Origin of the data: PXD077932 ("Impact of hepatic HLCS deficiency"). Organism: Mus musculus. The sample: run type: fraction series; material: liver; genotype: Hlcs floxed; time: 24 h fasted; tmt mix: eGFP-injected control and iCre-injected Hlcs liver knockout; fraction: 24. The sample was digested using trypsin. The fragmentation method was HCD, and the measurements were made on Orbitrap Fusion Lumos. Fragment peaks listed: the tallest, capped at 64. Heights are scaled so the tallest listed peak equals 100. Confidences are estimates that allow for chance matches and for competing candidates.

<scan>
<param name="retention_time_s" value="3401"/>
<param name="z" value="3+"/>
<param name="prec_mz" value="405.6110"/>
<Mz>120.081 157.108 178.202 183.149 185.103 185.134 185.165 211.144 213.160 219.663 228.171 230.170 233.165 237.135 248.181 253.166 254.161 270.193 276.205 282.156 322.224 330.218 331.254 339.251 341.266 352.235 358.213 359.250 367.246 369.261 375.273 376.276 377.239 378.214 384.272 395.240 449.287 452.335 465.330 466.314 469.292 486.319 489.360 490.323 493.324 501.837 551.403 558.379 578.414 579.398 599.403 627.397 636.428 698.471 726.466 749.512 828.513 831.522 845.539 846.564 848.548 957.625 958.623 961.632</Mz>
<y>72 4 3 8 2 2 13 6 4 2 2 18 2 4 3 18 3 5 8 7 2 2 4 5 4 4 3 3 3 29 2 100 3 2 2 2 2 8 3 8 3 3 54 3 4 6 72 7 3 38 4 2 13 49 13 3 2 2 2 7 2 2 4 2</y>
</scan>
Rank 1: VIRPLFLK[TMT6plex]
Estimated probability: 0.99
Alternatives: nothing close
Mods: a TMT 6/10/11-plex tag on K8
Elemental formula: C57[13C]4H104N13[15N]O11
Calculated monoisotopic mass: 1213.8114 Da
Error: -0.2 ppm
Share of listed intensity explained: 82%
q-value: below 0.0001
From protein: Receptor expression-enhancing protein 6 (Reep6, Q9JM62)
Position in protein: 139-146
Species: Mus musculus
Neutral mass: 1213.811 Da
Order taken from the database: none
Matched peaks: y1 at 376.28 | a5 at 551.40 | F immonium at 120.08 | y2 at 489.36 | a6 at 698.47 | b5 at 579.40 | b3 at 369.26 | cleaved tag at 230.17 | b6 at 726.47 | a2 at 185.17 | y3 at 636.43 | PL-28 internal at 183.15 | b4 at 466.31 | y7^2 at 558.38 | y5 at 846.56 | PL internal at 211.14 | y6^2 at 501.84 | IR internal at 270.19 | a3 at 341.27 | b2 at 213.16 | b3-17 at 352.24 | y6-17^2 at 493.32 | RP internal at 254.16 | y4 at 749.51 | PLF internal at 358.21 | y1-17 at 359.25 | IRP internal at 367.25 | b3^2 at 185.13 | b4-17 at 449.29